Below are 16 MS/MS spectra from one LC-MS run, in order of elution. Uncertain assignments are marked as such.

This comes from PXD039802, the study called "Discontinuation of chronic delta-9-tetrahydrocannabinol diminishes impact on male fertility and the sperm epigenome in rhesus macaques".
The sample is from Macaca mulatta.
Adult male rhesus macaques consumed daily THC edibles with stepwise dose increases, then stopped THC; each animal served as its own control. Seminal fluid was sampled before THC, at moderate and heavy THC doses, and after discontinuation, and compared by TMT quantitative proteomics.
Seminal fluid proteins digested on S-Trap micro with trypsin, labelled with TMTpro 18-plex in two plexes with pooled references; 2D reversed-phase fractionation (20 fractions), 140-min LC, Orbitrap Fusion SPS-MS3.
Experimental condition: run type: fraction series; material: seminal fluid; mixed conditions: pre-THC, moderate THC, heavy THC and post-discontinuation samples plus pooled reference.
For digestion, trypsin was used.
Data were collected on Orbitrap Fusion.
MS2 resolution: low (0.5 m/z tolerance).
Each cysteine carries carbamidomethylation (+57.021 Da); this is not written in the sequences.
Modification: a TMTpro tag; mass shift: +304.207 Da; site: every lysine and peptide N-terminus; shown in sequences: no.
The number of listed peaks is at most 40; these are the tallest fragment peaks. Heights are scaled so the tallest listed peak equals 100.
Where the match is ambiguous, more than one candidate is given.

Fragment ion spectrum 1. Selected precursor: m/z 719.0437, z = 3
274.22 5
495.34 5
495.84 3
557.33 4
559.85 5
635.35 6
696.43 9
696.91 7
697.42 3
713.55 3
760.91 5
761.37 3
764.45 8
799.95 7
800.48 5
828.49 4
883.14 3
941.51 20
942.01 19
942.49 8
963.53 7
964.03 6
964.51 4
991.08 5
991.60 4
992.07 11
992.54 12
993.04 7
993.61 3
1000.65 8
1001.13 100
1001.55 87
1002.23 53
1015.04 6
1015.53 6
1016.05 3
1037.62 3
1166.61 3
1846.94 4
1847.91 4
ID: SNEEGSEEKGPEVR - fairly confident
Assignments: y2 274.22, y6++ 495.34, y5 557.33, y7++ 559.85, b3 635.35, y10++ 696.43, y11++ 760.91, b4 764.45, b9++ 799.95, b10++ 828.49, b12++ 941.51, b13++ 991.08, b7 1037.62, b8 1166.61

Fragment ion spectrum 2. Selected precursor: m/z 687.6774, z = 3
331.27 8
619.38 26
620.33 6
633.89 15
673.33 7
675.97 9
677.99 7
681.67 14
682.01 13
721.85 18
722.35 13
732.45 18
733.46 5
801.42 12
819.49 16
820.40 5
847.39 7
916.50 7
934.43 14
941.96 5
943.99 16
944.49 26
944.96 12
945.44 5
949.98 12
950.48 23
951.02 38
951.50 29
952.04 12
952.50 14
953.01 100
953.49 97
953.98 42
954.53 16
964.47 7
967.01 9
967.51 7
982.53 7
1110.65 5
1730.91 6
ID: ANEISYQSSSTEERR - confident
Assignments: y2 331.27, b3 619.38, b3 isotope 620.33, b9-H2O++ 633.89, y5-NH3 673.33, precursor-H2O+++ 681.67, y12++ 721.85, b4 732.45, b4 isotope 733.46, b12++ or b5-H2O 801.42, b5 819.49, b5 isotope 820.40, y7-NH3 847.39, y8-NH3 934.43, b14++ 943.99, y8 951.50, b6-H2O 964.47, b6 982.53, b7 1110.65, b13 1730.91

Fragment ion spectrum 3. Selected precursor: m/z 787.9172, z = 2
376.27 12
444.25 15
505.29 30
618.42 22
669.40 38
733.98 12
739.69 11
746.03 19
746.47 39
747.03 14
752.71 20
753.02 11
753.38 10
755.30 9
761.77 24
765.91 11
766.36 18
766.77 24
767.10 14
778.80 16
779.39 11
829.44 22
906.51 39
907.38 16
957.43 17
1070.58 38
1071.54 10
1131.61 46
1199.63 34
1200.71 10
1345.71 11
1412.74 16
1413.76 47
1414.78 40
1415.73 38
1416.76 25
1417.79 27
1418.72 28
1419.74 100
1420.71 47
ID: AELQCPQPATR - confident
Assignments: b1 376.27, y4 444.25, b2 505.29, b3 618.42, y6 669.40, b4 746.47, precursor-H2O++ 778.80, y7 829.44, b5 906.51, b5 isotope 907.38, y8 957.43, y9 1070.58, y9 isotope 1071.54, b7 1131.61, y10 1199.63, y10 isotope 1200.71

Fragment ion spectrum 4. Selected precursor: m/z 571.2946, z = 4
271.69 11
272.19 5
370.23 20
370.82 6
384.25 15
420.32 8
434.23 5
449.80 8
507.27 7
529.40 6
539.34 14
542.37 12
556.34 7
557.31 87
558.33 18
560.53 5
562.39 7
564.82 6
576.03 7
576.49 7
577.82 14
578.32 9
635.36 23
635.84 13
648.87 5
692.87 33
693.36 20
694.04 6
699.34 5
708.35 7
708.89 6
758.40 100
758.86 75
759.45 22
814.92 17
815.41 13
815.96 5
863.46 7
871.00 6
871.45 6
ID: DHPLMDDSVTPIDNRPR - confident
Assignments: y4++ 271.69, y2 272.19, b4++ 384.25, b1 420.32, y7++ 434.23, b5++ 449.80, b6++ 507.27, a2 529.40, b2-H2O 539.34, y4 542.37, b2 557.31, b2 isotope 558.33, b7++ 564.82, y10++ 577.82, y11++ 635.36, y12++ 692.87, b10++ 708.35, y13++ 758.40, y14++ 814.92, y15++ 863.46, b13++ 871.00

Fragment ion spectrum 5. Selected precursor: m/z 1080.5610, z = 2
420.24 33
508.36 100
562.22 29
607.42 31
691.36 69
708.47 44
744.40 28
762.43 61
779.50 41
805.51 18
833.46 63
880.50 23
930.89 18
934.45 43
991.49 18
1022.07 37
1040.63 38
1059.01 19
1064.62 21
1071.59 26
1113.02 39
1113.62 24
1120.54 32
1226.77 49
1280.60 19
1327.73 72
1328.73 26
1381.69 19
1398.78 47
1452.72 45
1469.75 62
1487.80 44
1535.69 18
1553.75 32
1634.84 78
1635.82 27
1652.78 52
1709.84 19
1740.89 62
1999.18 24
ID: DAAEAATGECTATVGK - confident
Assignments: b1 420.24, y2 508.36, b3 562.22, y3 607.42, b4 691.36, y4 708.47, b5-H2O 744.40, b5 762.43, y5 779.50, a6 805.51, b6 833.46, y6 880.50, b7 934.45, b8 991.49, y7 1040.63, precursor-H2O++ 1071.59, b9 1120.54, y9 1226.77, b10 1280.60, y10 1327.73, y10 isotope 1328.73, b11 or y11-NH3 1381.69, y11 1398.78, b12 1452.72, y12 1469.75, b13-H2O 1535.69, b13 1553.75, b14-H2O 1634.84, b14-H2O isotope 1635.82, b14 1652.78, b15 1709.84, y15 1740.89

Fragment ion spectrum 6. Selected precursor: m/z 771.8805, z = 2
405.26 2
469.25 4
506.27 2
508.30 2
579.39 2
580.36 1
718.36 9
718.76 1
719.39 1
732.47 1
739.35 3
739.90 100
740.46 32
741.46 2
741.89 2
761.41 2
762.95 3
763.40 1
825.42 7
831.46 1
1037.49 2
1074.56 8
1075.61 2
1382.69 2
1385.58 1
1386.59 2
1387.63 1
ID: SNPDIQDFM(+15.99)R - fairly confident
Assignments: y3 469.25, b2 506.27, b4 718.36, precursor-H2O++ 762.95, y6 825.42, b5 831.46, b7 1074.56, b7 isotope 1075.61

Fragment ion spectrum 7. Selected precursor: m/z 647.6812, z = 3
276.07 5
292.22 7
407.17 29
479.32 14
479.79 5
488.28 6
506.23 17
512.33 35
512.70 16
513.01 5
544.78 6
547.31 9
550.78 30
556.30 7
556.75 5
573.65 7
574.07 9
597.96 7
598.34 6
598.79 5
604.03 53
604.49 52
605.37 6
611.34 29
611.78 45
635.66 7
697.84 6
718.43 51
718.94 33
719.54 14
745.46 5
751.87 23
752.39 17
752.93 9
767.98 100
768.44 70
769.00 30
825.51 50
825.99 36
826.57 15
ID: NQPTEEKVDCI - fairly confident
Assignments: y2 292.22, y3 407.17, y4-H2O 488.28, y4 506.23, b2 547.31, y9++ 697.84, b7++ 718.43, b4 745.46, b8++ 767.98, b9++ 825.51

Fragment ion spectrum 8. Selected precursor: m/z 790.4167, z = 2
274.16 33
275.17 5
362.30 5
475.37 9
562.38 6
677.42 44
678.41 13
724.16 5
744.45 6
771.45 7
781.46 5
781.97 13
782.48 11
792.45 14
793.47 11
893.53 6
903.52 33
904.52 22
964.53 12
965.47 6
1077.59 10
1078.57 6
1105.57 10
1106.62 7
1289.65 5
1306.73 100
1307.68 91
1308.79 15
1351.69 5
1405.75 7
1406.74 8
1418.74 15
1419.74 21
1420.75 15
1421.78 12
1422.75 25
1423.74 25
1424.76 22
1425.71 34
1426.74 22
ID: GLSDDTALNDVR - confident
Assignments: y2 274.16, b1 362.30, b2 475.37, b3 562.38, b4 677.42, b4 isotope 678.41, y7-NH3 771.45, precursor-H2O++ 781.46, b5 792.45, b6 893.53, y8 903.52, y8 isotope 904.52, b7 964.53, b7 isotope 965.47, b8 1077.59, b8 isotope 1078.57, y10 1105.57, y10 isotope 1106.62, b10-NH3 1289.65, b10 1306.73, b10 isotope 1307.68, b11 1405.75

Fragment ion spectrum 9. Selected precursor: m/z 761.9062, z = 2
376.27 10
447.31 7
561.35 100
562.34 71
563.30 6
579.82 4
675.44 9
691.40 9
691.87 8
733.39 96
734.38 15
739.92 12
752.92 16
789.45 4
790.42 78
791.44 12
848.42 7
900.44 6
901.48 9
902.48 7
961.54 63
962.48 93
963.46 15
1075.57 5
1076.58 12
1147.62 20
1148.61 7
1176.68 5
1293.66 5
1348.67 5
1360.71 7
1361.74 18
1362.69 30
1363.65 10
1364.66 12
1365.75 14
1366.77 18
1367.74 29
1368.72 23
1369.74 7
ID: AADLDGDLTATR - confident
Assignments: b1 376.27, b2 447.31, y5 561.35, b4 675.44, y7 733.39, y7 isotope 734.38, precursor-H2O++ 752.92, b5 790.42, b5 isotope 791.44, y8 848.42, y9 961.54, b7 962.48, b7 isotope 963.46, b8 1075.57, y10 1076.58, y11 1147.62, b9 1176.68, b11 1348.67

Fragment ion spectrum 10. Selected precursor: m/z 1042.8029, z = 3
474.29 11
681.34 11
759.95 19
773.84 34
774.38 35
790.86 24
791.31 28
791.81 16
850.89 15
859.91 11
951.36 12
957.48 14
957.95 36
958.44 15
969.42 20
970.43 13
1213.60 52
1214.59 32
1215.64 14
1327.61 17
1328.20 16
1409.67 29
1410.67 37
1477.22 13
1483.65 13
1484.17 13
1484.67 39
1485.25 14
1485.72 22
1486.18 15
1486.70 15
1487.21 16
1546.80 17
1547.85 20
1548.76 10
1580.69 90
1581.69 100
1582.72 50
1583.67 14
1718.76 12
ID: SCESNSPFPVHPGTAECCTTEGLER - fairly confident
Assignments: y4 474.29, b3 681.34, b11++ 773.84, y14++ 791.31, b6-H2O 951.36, y17++ 957.48, b6 969.42, b6 isotope 970.43, b8 1213.60, b8 isotope 1214.59, b10 1409.67, y13 1483.65, b11 1546.80, b11 isotope 1547.85, y14 1580.69, y14 isotope 1581.69

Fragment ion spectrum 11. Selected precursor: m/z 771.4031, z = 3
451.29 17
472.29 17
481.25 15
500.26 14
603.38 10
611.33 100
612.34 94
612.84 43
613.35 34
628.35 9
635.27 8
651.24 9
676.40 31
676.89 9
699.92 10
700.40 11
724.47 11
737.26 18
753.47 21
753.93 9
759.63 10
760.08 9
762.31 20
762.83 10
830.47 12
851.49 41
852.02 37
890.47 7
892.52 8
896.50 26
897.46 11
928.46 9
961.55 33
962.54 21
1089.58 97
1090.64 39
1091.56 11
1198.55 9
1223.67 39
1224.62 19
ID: SPEETIQPTEGDICK - fairly confident
Assignments: y1 451.29, b6++ 481.25, y8-H2O++ 603.38, y2 611.33, b9-H2O++ 635.27, y9++ 676.40, b10-H2O++ 699.92, y3 724.47, b11++ 737.26, b5-H2O 830.47, b13++ 851.49, y5 896.50, y5 isotope 897.46, b6 961.55, b6 isotope 962.54, b7 1089.58, b7 isotope 1090.64, y8 1223.67, y8 isotope 1224.62

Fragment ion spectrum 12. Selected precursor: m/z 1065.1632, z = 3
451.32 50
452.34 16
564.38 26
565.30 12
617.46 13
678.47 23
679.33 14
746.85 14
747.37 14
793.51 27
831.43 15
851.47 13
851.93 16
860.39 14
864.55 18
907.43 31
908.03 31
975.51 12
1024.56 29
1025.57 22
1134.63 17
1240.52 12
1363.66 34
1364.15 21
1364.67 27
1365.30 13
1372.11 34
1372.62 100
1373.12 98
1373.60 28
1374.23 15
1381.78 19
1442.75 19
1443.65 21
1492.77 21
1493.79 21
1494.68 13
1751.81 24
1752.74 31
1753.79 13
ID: LQADQNCTQECVSDSECADNLK - confident
Assignments: y1 451.32, y1 isotope 452.34, y2 564.38, y2 isotope 565.30, b3 617.46, y3 678.47, b10++ 746.85, y4 793.51, y12++ 851.47, b5 860.39, y5 864.55, y6 1024.56, y6 isotope 1025.57, b7 1134.63, y8 1240.52, b9 1363.66, b21++ 1372.11, y10 1442.75, y10 isotope 1443.65, b10 1492.77, b10 isotope 1493.79, b12 1751.81, b12 isotope 1752.74

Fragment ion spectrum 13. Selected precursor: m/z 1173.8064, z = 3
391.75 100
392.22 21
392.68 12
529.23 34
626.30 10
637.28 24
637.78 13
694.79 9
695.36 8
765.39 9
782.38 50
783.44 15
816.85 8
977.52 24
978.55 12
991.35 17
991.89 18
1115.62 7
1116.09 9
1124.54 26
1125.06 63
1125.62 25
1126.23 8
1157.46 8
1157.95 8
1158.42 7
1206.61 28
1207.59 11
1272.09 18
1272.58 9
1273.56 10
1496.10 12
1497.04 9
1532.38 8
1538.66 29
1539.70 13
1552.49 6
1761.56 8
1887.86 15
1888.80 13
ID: LLCNGDNDCGDFSDEDDCESDPRPPCR - fairly confident
Assignments: y6++ 391.75, y4 529.23, y10++ 637.28, y11++ 694.79, y6-NH3 765.39, y6 782.38, y6 isotope 783.44, y13++ 816.85, b6 977.52, b6 isotope 978.55, y16++ 991.89, y19++ 1157.46, b8 1206.61, b8 isotope 1207.59, y21++ 1272.09, y10 1273.56, b23++ 1496.10, b11 1538.66, b11 isotope 1539.70, b14 1887.86, b14 isotope 1888.80

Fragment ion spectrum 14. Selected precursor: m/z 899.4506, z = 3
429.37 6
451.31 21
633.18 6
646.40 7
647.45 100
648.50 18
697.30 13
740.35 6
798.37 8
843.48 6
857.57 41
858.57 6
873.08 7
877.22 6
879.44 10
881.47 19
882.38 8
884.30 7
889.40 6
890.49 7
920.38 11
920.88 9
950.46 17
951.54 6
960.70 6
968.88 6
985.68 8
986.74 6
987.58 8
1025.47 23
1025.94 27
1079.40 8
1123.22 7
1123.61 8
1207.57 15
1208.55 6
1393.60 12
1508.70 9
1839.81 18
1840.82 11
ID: AADCEVEQWDSDEPIPVK - confident
Assignments: y1 451.31, y3 647.45, y3 isotope 648.50, b9++ 697.30, b11++ 798.37, y5 857.57, y5 isotope 858.57, b13++ 920.38, b6 950.46, b6 isotope 951.54, b14++ 968.88, b15++ 1025.94, b7 1079.40, b17++ 1123.61, b8 1207.57, b8 isotope 1208.55, b9 1393.60, b10 1508.70, b13 1839.81, b13 isotope 1840.82

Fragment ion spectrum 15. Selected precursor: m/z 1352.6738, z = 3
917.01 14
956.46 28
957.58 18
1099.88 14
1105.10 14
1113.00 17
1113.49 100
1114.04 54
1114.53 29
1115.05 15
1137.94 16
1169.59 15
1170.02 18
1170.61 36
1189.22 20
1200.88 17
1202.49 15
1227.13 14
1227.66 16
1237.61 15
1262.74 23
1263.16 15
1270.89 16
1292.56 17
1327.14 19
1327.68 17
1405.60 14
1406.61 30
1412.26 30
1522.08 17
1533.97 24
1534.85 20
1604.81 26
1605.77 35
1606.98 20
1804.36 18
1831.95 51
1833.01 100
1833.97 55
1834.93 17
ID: SAGTAELDDQIQANLPDEQVLSEEEIDENFK - fairly confident
Assignments: y5 956.46, y5 isotope 957.58, y16++ 1113.49, y17++ 1170.02, b20++ 1200.88, b10 1292.56, y8 1327.68, b11 1405.60, b12 1533.97, b12 isotope 1534.85, b13 1604.81, b15 1831.95, y30++ 1833.01

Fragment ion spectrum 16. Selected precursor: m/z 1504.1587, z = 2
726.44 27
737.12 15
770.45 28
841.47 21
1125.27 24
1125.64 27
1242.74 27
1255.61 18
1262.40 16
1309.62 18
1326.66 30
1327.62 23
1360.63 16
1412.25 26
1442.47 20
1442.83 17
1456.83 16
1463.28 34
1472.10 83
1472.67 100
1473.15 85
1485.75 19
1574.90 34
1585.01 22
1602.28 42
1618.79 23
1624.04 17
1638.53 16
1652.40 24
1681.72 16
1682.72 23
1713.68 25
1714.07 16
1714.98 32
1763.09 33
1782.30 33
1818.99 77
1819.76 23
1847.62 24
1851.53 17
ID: DSQYEM(+15.99)DSEFEGELADDLAGFYR - tentative
Assignments: y6 726.44, a4 770.45, y7 841.47, y12-NH3 1309.62, y12 1326.66, y12 isotope 1327.62, b11 1681.72, y16 1818.99